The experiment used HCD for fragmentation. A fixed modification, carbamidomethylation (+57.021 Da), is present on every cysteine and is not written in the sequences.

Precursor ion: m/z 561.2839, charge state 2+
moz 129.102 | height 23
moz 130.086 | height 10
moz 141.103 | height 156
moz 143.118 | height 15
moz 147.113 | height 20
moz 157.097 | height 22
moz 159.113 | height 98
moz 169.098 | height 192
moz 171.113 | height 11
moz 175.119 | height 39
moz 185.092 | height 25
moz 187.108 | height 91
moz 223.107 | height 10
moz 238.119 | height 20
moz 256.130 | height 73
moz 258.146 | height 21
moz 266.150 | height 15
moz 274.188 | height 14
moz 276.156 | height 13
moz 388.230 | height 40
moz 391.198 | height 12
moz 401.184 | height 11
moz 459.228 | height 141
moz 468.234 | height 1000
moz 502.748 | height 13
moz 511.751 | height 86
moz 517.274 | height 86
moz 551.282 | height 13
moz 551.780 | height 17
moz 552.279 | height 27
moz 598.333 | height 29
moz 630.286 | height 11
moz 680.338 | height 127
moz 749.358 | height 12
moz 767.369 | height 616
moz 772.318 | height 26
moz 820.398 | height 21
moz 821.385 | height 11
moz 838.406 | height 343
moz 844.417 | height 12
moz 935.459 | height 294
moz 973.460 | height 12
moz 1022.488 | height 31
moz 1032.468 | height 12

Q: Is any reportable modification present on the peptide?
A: Modifications to report: none.

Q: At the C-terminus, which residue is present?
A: Arginine [R].

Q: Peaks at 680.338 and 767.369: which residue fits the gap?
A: A gap of 87.031 fits serine (S), residue mass 87.032.

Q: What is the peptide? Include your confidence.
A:
  VSPASYENVR	almost certain

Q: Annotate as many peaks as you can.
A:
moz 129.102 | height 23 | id unknown
moz 130.086 | height 10 | id unknown
moz 141.103 | height 156 | id unknown
moz 143.118 | height 15 | id unknown
moz 147.113 | height 20 | id unknown
moz 157.097 | height 22 | id int SP-CO
moz 159.113 | height 98 | id a2
moz 169.098 | height 192 | id b2-H2O
moz 171.113 | height 11 | id unknown
moz 175.119 | height 39 | id y1
moz 185.092 | height 25 | id int SP
moz 187.108 | height 91 | id b2
moz 223.107 | height 10 | id unknown
moz 238.119 | height 20 | id int SPA-H2O
moz 256.130 | height 73 | id int SPA
moz 258.146 | height 21 | id unknown
moz 266.150 | height 15 | id b3-H2O
moz 274.188 | height 14 | id y2
moz 276.156 | height 13 | id unknown
moz 388.230 | height 40 | id y3
moz 391.198 | height 12 | id unknown
moz 401.184 | height 11 | id unknown
moz 459.228 | height 141 | id y8-H2O^2
moz 468.234 | height 1000 | id y8^2
moz 502.748 | height 13 | id y9-H2O^2
moz 511.751 | height 86 | id y9^2
moz 517.274 | height 86 | id y4
moz 551.282 | height 13 | id unknown
moz 551.780 | height 17 | id unknown
moz 552.279 | height 27 | id precursor-H2O^2
moz 598.333 | height 29 | id unknown
moz 630.286 | height 11 | id unknown
moz 680.338 | height 127 | id y5
moz 749.358 | height 12 | id y6-H2O
moz 767.369 | height 616 | id y6
moz 772.318 | height 26 | id unknown
moz 820.398 | height 21 | id y7-H2O
moz 821.385 | height 11 | id y7-NH3
moz 838.406 | height 343 | id y7
moz 844.417 | height 12 | id unknown
moz 935.459 | height 294 | id y8
moz 973.460 | height 12 | id unknown
moz 1022.488 | height 31 | id y9
moz 1032.468 | height 12 | id unknown

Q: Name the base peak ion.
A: That's y8^2 at m/z 468.234, in other words the last 8 residues (PASYENVR), charge 2+.

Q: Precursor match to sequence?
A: With a calculated m/z of 561.2829, the error comes to +1.7 ppm.

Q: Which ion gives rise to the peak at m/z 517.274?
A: m/z 517.274 is assigned as y4, that is, the last 4 residues (ENVR), charge 1+.

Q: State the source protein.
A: Ras-related C3 botulinum toxin substrate 2 (RAC2, P15153), residues 85 to 94.